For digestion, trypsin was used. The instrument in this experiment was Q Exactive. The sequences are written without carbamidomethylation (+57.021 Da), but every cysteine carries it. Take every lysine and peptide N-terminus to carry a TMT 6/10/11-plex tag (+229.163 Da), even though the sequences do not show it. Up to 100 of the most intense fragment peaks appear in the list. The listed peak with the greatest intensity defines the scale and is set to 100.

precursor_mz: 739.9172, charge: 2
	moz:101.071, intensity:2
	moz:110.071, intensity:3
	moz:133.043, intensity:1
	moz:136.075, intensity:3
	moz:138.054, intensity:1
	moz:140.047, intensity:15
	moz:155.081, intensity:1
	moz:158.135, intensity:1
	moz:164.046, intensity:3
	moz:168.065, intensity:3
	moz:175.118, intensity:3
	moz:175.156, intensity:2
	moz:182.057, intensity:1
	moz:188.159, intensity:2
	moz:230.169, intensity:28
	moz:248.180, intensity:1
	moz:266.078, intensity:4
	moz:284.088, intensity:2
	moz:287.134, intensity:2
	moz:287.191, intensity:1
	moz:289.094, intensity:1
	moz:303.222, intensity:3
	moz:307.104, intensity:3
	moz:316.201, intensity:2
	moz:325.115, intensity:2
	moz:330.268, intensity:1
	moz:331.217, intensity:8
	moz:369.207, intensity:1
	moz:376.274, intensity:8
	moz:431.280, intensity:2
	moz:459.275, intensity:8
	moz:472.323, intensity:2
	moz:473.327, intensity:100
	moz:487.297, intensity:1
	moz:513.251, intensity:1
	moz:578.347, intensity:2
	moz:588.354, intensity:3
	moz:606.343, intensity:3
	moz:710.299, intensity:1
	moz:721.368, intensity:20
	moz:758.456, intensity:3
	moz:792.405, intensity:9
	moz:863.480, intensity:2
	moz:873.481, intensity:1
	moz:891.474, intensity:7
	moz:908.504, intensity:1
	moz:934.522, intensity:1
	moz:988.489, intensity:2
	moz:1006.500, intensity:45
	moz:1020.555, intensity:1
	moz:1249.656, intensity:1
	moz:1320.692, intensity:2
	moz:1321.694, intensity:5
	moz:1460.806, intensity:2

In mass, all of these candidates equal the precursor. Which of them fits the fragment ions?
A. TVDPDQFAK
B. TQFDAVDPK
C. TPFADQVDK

Answer: B, TQFDAVDPK.

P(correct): 0.99
What each peak is:
y1	376.274
y2	473.327
y3	588.354
y5	758.456
y6	873.481
y7	1020.555
b1	331.217
b2	459.275
b3	606.343
b4	721.368
b5	792.405
b6	891.474
b7	1006.500
b7-H2O	988.489
a1	303.222
a2	431.280
a3	578.347
a6	863.480
imm. Q	101.071
tag ion	230.169